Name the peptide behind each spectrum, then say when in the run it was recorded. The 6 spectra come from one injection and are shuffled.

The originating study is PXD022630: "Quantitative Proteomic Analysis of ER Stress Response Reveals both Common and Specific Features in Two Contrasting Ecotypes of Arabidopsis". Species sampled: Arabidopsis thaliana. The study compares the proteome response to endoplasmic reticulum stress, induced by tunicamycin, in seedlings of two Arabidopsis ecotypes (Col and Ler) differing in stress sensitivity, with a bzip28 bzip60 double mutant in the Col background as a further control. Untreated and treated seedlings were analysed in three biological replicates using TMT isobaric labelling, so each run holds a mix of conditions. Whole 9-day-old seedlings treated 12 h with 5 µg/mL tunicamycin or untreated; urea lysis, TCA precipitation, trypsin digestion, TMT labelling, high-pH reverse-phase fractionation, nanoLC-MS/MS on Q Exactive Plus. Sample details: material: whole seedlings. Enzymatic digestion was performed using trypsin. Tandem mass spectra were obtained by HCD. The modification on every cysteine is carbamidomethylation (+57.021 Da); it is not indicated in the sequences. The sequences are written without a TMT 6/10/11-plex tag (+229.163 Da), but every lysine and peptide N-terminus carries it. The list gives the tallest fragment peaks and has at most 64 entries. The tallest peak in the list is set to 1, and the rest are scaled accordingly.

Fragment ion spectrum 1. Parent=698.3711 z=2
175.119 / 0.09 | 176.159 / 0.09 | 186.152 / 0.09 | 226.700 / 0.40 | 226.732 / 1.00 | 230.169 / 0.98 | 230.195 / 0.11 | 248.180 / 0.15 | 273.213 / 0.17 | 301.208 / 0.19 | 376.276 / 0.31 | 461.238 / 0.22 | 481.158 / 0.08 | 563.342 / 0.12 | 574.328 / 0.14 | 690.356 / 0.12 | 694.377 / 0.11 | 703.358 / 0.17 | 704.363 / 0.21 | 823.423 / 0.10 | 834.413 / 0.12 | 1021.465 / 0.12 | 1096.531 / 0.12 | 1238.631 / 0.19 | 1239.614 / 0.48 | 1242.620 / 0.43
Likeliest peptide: ACIEMGEK
Confidence in the match: high, 99%
Annotation: {"whole tag": 230.17, "a(1)": 273.21, "b(1)": 301.21, "y(1)": 376.28, "b(2)": 461.24, "b(3)": 574.33, "b(4)": 703.36, "b(5)": 834.41}
RT (min): 16.6

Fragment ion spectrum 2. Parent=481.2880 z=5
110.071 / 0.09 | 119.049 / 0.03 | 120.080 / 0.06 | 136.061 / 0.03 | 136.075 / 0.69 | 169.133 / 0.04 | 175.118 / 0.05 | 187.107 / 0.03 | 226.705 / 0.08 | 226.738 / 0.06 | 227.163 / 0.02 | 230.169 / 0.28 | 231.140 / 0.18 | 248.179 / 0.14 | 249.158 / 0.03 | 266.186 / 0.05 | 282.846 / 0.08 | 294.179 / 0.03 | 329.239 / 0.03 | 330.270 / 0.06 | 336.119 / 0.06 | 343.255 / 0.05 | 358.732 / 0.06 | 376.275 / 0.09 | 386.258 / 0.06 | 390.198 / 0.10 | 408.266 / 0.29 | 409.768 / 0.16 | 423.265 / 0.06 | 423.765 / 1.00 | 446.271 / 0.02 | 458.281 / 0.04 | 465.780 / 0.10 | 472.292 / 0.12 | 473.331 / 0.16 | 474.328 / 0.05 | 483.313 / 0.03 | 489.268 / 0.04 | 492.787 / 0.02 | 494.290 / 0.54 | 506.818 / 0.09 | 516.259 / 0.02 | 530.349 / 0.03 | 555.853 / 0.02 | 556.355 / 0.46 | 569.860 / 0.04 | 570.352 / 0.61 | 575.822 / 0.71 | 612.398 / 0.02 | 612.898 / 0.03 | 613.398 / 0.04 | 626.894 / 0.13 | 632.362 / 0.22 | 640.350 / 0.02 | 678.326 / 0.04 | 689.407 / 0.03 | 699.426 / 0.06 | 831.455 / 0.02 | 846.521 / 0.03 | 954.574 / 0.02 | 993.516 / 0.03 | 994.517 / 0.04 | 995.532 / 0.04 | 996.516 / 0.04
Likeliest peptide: CVKPPVIYGDVSRPK
Confidence in the match: high, 99%
Annotation: {"imm. Y": 136.08, "int VS": 187.11, "whole tag": 230.17, "int PPV": 294.18, "int YGD": 336.12, "y(4)²⁺": 358.73, "y(1)": 376.28, "b(1)": 390.20, "y(5)²⁺": 408.27, "b(3)²⁺": 423.77, "y(6)²⁺": 465.78, "b(4)²⁺": 472.29, "y(2)": 473.33, "y(2)+i": 474.33, "b(2)": 489.27, "y(7)²⁺": 494.29, "b(6)²⁺": 570.35, "y(8)²⁺": 575.82, "y(3)-NH3": 612.40, "b(7)²⁺": 626.89, "y(9)²⁺": 632.36, "y(4)-NH3": 699.43, "b(3)": 846.52}
RT (min): 21.0

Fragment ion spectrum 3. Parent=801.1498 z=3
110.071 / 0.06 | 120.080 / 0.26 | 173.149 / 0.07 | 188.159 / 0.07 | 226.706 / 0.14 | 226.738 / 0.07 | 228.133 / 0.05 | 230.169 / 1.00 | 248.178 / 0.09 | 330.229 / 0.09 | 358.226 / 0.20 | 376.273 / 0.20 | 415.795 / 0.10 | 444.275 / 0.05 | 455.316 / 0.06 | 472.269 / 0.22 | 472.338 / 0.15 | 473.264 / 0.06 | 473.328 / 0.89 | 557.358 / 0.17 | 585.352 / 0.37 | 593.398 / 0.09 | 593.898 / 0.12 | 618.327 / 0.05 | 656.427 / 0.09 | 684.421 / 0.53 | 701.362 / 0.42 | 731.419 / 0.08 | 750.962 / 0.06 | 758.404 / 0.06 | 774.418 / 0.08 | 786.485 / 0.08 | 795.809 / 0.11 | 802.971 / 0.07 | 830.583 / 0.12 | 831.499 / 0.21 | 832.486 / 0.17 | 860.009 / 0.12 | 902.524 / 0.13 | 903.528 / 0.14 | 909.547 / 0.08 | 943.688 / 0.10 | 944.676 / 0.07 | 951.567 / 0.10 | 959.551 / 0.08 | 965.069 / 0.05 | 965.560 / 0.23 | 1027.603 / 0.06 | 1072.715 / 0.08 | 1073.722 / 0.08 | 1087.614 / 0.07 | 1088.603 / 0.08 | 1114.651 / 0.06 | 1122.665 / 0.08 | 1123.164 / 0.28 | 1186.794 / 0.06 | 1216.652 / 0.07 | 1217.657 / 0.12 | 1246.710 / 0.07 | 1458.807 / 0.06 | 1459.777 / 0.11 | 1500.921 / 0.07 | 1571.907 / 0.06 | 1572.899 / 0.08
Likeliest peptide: QNLVFAGQELELKPK
Confidence in the match: high, 99%
Annotation: {"imm. F": 120.08, "int NL": 228.13, "whole tag": 230.17, "a(1)": 330.23, "b(1)": 358.23, "y(1)": 376.27, "y(3)²⁺": 415.80, "a(2)": 444.28, "y(2)-H2O": 455.32, "b(2)": 472.27, "y(4)²⁺": 472.34, "y(2)": 473.33, "a(3)": 557.36, "b(3)": 585.35, "y(6)²⁺": 593.40, "y(6)²⁺+i": 593.90, "a(4)": 656.43, "b(4)": 684.42, "y(3)": 830.58, "b(5)": 831.50, "b(6)": 902.52, "b(6)+i": 903.53, "y(4)": 943.69, "y(4)+i": 944.68, "b(7)": 959.55, "b(13)²⁺": 965.07, "y(5)": 1072.72, "y(5)+i": 1073.72, "b(8)": 1087.61, "b(8)+i": 1088.60, "b(9)": 1216.65, "b(11)": 1458.81, "b(12)": 1571.91, "b(12)+i": 1572.90}
RT (min): 33.8

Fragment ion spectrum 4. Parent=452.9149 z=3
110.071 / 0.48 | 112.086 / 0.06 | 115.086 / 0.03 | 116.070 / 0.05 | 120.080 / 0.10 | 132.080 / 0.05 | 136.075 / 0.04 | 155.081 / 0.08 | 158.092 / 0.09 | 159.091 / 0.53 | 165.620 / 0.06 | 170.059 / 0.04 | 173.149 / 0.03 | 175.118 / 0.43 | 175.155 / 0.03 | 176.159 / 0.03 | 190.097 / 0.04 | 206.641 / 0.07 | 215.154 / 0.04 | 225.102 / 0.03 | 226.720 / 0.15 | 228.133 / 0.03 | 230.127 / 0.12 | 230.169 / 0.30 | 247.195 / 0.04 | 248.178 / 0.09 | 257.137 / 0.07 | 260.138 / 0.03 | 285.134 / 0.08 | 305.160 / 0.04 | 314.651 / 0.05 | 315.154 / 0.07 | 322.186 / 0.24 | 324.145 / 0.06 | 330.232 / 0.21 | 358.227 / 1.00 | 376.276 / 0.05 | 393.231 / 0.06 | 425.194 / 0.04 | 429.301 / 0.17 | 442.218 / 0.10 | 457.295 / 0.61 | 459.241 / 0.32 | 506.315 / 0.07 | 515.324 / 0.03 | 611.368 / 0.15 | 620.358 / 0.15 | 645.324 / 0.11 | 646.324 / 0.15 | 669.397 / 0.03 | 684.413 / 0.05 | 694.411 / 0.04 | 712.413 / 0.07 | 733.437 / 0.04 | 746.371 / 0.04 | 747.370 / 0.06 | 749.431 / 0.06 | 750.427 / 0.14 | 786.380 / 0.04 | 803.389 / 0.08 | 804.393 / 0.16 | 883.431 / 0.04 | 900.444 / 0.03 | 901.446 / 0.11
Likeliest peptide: QVPGTWHFR
Confidence in the match: high, 99%
Annotation: {"imm. H": 110.07, "imm. R-NH3": 112.09, "imm. F": 120.08, "int PG": 155.08, "y(1)-NH3": 158.09, "imm. W": 159.09, "y(1)": 175.12, "y(3)²⁺": 230.13, "whole tag": 230.17, "int HF-CO": 257.14, "int HF": 285.13, "y(2)-NH3": 305.16, "y(4)-NH3²⁺": 314.65, "y(2)": 322.19, "int WH": 324.15, "a(1)": 330.23, "b(1)": 358.23, "int TWH": 425.19, "a(2)": 429.30, "y(3)-NH3": 442.22, "b(2)": 457.30, "y(3)": 459.24, "b(4)": 611.37, "y(4)": 645.32, "a(5)": 684.41, "b(5)-H2O": 694.41, "b(5)": 712.41, "y(5)": 746.37, "y(6)": 803.39, "y(7)": 900.44}
RT (min): 17.6

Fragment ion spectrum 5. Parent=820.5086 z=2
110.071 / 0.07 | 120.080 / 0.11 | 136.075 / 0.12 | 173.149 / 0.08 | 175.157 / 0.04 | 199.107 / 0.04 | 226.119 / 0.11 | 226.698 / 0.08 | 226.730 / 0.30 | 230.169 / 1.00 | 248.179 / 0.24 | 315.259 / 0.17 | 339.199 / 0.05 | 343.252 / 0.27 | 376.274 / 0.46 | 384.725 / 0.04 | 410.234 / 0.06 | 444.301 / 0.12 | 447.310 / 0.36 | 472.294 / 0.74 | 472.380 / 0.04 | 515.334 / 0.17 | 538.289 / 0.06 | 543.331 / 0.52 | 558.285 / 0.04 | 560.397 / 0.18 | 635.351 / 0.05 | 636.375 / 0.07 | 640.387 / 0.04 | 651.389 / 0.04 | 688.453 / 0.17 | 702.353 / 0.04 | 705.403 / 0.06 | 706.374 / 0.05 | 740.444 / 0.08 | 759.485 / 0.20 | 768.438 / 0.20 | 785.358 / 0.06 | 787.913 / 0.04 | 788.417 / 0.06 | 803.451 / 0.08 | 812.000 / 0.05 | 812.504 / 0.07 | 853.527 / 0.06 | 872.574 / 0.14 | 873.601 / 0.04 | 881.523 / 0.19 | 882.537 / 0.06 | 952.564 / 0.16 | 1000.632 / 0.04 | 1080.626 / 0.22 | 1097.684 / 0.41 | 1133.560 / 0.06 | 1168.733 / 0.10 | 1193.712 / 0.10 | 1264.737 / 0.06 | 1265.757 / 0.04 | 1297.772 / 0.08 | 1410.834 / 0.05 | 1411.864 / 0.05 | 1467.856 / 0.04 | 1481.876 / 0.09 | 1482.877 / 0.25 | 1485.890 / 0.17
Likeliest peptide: LEAPQLAQIAK
Confidence in the match: high, 99%
Annotation: {"int PQ": 226.12, "whole tag": 230.17, "a(1)": 315.26, "int PQL": 339.20, "b(1)": 343.25, "y(1)": 376.27, "int APQL": 410.23, "a(2)": 444.30, "y(2)": 447.31, "b(2)": 472.29, "a(3)": 515.33, "int PQLAQ": 538.29, "b(3)": 543.33, "y(3)": 560.40, "b(4)": 640.39, "int PQLAQI": 651.39, "y(4)": 688.45, "a(5)": 740.44, "y(5)": 759.49, "b(5)": 768.44, "p-NH3²⁺": 812.00, "p-NH3²⁺+i": 812.50, "a(6)": 853.53, "y(6)": 872.57, "b(6)": 881.52, "b(6)+i": 882.54, "b(7)": 952.56, "y(7)": 1000.63, "b(8)": 1080.63, "y(8)": 1097.68, "y(9)": 1168.73, "b(9)": 1193.71, "b(10)": 1264.74, "b(10)+i": 1265.76, "y(10)": 1297.77}
RT (min): 32.6

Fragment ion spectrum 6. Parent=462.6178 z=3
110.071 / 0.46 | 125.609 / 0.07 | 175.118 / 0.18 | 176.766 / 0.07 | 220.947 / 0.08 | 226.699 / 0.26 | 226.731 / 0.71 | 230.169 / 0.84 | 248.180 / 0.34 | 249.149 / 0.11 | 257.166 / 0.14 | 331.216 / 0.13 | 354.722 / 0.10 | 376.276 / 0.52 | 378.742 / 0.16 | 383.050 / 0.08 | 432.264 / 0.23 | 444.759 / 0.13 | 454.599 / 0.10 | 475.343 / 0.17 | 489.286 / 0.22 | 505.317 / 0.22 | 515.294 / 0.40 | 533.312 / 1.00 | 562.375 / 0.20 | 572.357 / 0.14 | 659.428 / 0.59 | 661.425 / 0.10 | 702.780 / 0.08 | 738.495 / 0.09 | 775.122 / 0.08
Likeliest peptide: TTTPPPSVK
Confidence in the match: high, 99%
Annotation: {"whole tag": 230.17, "b(1)": 331.22, "y(1)": 376.28, "y(5)²⁺": 378.74, "b(2)": 432.26, "y(2)": 475.34, "a(3)": 505.32, "b(3)": 533.31, "y(3)": 562.38, "y(4)": 659.43}
RT (min): 11.1